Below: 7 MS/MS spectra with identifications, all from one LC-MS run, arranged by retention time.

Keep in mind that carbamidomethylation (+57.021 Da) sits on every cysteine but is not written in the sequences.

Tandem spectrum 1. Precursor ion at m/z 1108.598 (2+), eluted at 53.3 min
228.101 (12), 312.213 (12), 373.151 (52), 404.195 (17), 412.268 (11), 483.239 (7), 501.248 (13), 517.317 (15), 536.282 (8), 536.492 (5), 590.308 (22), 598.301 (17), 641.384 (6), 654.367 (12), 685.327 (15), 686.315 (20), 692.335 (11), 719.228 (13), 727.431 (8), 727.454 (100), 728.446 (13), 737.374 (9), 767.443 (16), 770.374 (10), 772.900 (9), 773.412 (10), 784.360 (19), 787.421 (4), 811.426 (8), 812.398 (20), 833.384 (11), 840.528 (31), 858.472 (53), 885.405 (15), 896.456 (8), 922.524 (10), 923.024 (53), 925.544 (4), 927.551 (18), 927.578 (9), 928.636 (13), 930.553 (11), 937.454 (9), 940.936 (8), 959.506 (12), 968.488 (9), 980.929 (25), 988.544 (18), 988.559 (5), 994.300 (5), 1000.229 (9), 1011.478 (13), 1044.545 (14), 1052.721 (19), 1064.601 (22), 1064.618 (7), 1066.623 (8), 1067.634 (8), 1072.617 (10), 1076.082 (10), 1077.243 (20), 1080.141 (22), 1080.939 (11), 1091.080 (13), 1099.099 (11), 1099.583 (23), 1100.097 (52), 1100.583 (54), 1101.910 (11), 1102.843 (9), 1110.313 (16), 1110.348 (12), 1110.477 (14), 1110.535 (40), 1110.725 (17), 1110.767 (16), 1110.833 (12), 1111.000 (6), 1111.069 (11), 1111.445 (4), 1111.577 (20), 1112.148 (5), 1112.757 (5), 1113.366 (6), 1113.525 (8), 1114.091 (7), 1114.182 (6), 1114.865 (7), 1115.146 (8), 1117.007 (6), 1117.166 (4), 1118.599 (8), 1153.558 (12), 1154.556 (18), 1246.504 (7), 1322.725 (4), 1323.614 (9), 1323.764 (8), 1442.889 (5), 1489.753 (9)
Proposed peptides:
#1 GWEKPSPIQEHSIPIALTGR | 90%
Identified fragments: y5 = 517.317, y7 = 727.454, y8 = 840.528, y9 = 927.551, y10 = 1064.618, y16++ = 858.472, y17++ = 922.524, b3 = 373.151, b4 = 501.248, b5 = 598.301, b6 = 685.327, b13 = 1489.753, b4-H2O = 483.239, parent-H2O++ = 1099.583, parent-NH3++ = 1100.097, int. PIQEHS = 692.335

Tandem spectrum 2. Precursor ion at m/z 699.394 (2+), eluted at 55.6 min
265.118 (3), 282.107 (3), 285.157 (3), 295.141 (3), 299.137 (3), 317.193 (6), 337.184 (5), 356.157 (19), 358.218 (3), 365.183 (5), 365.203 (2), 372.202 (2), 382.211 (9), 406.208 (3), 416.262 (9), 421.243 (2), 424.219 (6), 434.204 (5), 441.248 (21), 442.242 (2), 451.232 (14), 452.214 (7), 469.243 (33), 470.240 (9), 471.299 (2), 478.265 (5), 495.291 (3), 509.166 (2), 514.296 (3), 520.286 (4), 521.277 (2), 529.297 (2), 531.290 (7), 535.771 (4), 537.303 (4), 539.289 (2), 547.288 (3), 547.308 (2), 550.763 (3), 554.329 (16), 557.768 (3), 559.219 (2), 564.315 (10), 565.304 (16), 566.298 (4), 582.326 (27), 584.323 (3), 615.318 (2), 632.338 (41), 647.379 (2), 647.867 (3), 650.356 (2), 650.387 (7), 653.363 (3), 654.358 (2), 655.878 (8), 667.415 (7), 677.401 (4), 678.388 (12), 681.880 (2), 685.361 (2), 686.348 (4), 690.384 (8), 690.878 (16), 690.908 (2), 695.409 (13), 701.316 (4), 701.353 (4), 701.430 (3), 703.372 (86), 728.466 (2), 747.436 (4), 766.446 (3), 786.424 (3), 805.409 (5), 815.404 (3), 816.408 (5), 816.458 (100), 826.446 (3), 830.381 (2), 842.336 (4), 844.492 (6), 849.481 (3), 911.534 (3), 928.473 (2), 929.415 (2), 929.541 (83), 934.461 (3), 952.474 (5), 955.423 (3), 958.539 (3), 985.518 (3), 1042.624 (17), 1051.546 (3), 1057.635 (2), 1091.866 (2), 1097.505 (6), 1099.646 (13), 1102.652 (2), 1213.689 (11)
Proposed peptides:
#1 SPNGLLIATDVAAR | 99%
Identified fragments: y3 = 317.193, y4 = 416.262, y5 = 531.290, y6 = 632.338, y7 = 703.372, y8 = 816.458, y9 = 929.541, y10 = 1042.624, y11 = 1099.646, y12 = 1213.689, y13++ = 655.878, b3 = 299.137, b4 = 356.157, b5 = 469.243, b6 = 582.326, b7 = 695.409, b8 = 766.446, y7-H2O = 685.361, y7-NH3 = 686.348, y9-H2O = 911.534, b3-NH3 = 282.107, b5-H2O = 451.232, b5-NH3 = 452.214, b6-H2O = 564.315, b6-NH3 = 565.304, b7-H2O = 677.401, b7-NH3 = 678.388, b9-H2O = 849.481, a5 = 441.248, a6 = 554.329, a7 = 667.415, parent-H2O++ = 690.384, parent-NH3++ = 690.878, int. NGL = 285.157, int. PNGL = 382.211, int. PNGLL = 495.291

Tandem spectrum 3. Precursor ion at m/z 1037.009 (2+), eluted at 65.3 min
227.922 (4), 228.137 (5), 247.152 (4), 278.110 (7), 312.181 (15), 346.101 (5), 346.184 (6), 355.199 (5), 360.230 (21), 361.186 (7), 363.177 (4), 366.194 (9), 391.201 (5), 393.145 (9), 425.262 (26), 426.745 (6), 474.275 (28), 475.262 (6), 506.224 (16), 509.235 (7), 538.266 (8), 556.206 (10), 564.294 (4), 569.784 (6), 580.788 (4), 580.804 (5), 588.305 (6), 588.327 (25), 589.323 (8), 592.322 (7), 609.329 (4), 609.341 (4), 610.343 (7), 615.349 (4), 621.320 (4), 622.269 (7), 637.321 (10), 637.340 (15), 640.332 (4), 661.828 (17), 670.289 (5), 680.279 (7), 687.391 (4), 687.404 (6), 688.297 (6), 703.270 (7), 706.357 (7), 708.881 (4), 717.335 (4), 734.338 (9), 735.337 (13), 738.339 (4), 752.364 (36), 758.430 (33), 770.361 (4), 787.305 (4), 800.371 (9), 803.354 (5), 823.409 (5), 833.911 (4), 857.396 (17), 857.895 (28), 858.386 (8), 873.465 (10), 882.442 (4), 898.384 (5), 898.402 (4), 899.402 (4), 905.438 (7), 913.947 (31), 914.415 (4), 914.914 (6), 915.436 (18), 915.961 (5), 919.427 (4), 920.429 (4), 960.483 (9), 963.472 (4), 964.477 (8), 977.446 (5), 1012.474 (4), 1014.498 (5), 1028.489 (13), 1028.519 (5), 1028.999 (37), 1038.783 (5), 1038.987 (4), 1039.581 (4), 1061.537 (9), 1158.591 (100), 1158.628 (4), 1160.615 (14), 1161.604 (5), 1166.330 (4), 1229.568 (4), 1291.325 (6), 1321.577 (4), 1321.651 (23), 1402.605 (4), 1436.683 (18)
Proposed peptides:
#1 FVINYDYPTSDAVYIHR | 99%
Identified fragments: y2 = 312.181, y3 = 425.262, y4 = 588.327, y5 = 687.391, y6 = 758.430, y7 = 873.465, y8 = 960.483, y9 = 1061.537, y10 = 1158.591, y11 = 1321.651, y12 = 1436.683, y13++ = 800.371, y14++ = 857.396, y15++ = 913.947, y16++ = 963.472, b3 = 360.230, b4 = 474.275, b5 = 637.340, b6 = 752.364, b7 = 915.436, b8 = 1012.474, y15-NH3++ = 905.438, b6-H2O = 734.338, b6-NH3 = 735.337, b7-NH3 = 898.402, a5 = 609.341, parent-NH3++ = 1028.489, int. INY = 391.201, int. INYD = 506.224, int. NYDY = 556.206, y14++ 13C = 857.895, b7-NH3 13C = 899.402

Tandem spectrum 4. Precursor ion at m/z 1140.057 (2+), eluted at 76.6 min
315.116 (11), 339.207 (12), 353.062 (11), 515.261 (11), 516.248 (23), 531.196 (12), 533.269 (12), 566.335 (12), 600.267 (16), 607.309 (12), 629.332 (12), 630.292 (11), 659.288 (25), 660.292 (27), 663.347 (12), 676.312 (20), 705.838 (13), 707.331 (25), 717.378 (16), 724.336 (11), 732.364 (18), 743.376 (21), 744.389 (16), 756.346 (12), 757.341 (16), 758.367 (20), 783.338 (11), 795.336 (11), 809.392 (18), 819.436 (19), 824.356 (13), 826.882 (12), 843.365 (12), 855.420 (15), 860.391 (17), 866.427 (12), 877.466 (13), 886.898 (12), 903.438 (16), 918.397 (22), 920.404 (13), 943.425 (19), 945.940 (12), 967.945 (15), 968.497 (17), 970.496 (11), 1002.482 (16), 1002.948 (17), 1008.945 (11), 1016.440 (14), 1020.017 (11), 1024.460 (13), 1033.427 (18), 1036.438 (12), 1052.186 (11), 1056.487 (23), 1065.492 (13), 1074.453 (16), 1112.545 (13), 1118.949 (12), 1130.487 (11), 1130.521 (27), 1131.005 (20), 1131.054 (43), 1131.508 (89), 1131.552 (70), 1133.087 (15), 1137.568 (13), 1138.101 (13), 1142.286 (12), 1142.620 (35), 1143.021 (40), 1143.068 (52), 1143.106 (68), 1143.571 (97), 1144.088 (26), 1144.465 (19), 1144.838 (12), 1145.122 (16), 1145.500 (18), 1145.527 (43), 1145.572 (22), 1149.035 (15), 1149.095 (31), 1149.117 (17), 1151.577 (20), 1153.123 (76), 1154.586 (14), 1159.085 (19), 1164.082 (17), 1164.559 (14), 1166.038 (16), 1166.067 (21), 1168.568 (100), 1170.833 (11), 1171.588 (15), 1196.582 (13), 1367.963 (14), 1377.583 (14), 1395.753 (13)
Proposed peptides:
#1 CNQAGKPVICATQMLESMIK | 90%
Identified fragments: y5 = 607.309, y10 = 1151.577, b5 = 531.196, b6 = 659.288, b7 = 756.346, b8 = 855.420, b9 = 968.497, b13-H2O++ = 705.838, parent-H2O++ = 1131.054, parent-NH3++ = 1131.552

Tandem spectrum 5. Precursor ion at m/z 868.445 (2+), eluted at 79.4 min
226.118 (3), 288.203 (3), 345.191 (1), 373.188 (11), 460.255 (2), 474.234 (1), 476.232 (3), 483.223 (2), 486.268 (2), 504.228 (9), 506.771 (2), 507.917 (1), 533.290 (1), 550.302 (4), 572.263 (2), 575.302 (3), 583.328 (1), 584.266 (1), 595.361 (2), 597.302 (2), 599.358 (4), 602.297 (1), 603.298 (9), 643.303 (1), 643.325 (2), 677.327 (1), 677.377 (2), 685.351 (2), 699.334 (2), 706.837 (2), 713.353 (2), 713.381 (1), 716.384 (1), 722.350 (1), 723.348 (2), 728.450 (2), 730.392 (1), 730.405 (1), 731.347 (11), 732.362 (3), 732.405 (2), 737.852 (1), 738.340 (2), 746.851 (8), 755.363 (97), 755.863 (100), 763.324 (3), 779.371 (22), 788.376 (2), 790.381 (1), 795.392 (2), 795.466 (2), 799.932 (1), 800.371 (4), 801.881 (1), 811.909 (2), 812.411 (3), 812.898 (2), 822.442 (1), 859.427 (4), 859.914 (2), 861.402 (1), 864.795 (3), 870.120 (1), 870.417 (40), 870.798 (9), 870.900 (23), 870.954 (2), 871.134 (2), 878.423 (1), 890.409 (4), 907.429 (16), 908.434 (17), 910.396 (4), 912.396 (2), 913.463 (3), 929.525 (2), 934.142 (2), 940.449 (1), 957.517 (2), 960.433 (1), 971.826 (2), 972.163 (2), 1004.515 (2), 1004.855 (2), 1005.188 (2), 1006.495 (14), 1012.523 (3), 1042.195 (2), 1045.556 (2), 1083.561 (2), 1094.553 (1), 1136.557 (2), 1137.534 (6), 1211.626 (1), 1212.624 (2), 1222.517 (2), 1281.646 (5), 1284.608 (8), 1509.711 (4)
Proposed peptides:
#1 IIPQFMVQGGDFDLR | 99%
Identified fragments: y2 = 288.203, y4 = 550.302, y6 = 722.350, y7 = 779.371, y8 = 907.429, y9 = 1006.495, y10 = 1137.534, y11 = 1284.608, y12++ = 706.837, y13 = 1509.711, y13++ = 755.363, y14++ = 811.909, b5 = 599.358, b6 = 730.392, b8 = 957.517, y8-NH3 = 890.409, y13-NH3++ = 746.851, b6-NH3 = 713.381, a8 = 929.525, int. PQF = 373.188, int. PQFM = 504.228, int. PQFMV = 603.298, y13++ 13C = 755.863, y14++ 13C = 812.411, y8 13C = 908.434

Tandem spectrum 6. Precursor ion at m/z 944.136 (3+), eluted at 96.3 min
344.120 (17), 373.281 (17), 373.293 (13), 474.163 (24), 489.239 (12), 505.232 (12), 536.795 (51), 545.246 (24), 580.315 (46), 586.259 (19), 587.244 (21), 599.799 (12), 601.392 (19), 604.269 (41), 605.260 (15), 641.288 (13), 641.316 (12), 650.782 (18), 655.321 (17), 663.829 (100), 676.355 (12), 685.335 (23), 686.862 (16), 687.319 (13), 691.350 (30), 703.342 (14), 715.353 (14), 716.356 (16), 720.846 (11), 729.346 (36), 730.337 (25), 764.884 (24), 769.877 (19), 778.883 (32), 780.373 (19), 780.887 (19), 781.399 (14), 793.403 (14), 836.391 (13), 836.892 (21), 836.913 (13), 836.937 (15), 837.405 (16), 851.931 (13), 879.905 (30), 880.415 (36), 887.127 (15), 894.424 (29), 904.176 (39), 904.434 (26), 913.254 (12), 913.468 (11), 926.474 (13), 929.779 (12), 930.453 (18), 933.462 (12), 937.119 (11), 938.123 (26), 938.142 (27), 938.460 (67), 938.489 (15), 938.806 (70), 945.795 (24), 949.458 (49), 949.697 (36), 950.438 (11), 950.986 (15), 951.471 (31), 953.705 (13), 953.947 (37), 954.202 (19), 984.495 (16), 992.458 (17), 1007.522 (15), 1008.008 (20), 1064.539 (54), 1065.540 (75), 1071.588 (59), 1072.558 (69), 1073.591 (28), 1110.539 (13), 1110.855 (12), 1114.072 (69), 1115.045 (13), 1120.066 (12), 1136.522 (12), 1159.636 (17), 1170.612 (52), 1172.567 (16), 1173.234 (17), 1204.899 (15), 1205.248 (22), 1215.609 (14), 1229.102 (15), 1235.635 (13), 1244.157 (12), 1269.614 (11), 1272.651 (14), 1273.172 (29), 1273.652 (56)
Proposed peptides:
#1 DGNGFLVNLIDSPGHVDFSSEVTAALR | 90%
Identified fragments: y13++ = 716.356, y15++ = 793.403, y16++ = 836.913, y17++ = 894.424, y18++ = 950.986, y19++ = 1007.522, y20++ = 1064.539, y21++ = 1114.072, y22++ = 1170.612, y23++ = 1244.157, y24++ = 1272.651, b4 = 344.120, b6 = 604.269, b7 = 703.342, b9 = 930.453, b18++ = 949.458, y23-NH3++ = 1235.635, b5-NH3 = 474.163, b6-H2O = 586.259, b6-NH3 = 587.244, b7-H2O = 685.335, parent-H2O+++ = 938.142, parent-NH3+++ = 938.460
Probable co-eluting peptide: NETGGTVLHFAAAGMVDSPNCVDILIK/3 at m/z 943.80, with y3 = 373.281, y5 = 601.392, y9 = 1071.588, y11 = 1273.652

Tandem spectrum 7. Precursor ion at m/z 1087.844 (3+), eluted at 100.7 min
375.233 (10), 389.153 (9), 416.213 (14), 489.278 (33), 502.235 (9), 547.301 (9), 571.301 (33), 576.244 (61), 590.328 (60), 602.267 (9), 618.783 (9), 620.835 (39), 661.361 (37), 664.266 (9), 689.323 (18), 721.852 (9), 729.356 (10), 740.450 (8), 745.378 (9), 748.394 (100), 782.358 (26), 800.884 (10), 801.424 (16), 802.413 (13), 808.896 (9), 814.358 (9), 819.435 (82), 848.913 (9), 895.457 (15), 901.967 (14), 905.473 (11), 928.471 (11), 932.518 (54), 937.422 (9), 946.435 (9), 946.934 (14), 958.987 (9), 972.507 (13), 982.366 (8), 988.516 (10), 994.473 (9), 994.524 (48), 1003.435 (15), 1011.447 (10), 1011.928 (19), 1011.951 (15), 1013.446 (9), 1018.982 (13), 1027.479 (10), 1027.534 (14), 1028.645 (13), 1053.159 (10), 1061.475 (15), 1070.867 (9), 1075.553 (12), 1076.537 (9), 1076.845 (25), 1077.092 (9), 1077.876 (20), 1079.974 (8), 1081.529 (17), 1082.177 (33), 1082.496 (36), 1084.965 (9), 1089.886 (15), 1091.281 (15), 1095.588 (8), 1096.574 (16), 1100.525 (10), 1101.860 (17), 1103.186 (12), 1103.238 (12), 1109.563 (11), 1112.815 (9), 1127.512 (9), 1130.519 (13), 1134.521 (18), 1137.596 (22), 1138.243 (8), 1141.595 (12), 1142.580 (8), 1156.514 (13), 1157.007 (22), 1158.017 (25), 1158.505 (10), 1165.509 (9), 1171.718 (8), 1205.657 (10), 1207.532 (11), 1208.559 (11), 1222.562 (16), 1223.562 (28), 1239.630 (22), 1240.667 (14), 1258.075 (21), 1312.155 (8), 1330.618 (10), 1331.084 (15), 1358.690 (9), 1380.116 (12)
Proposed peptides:
#1 HDSSILDLVFIMDCTGSMGSYIASATNSIR | 90%
Identified fragments: y3 = 375.233, y4 = 489.278, y5 = 590.328, y6 = 661.361, y7 = 748.394, y8 = 819.435, y9 = 932.518, y10 = 1095.588, y12 = 1239.630, y14++ = 729.356, y19++ = 1011.447, b11 = 1240.667, b11++ = 620.835, b17++ = 946.435, b18++ = 1011.951, b21++ = 1165.509, y8-H2O = 801.424, y8-NH3 = 802.413, b10-H2O = 1109.563, b17-H2O++ = 937.422, b21-H2O++ = 1156.514, parent-NH3+++ = 1082.177, b17++ 13C = 946.934, b21-H2O++ 13C = 1157.007
Probable co-eluting peptide: NYDGDVQSDIVAQGYGSLGLMSSVLICPDGK/3 at m/z 1086.85, with y4 = 416.213, y5 = 576.244, y9 = 988.516, y10 = 1075.553

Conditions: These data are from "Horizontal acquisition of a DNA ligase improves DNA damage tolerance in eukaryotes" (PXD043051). The material is from Adineta vaga. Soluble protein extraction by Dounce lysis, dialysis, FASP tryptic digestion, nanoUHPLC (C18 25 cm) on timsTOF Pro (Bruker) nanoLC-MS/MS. Recorded for this sample: material: whole animal soluble protein extract. Enzymatic digestion was performed using trypsin. Instrument | timsTOF Pro.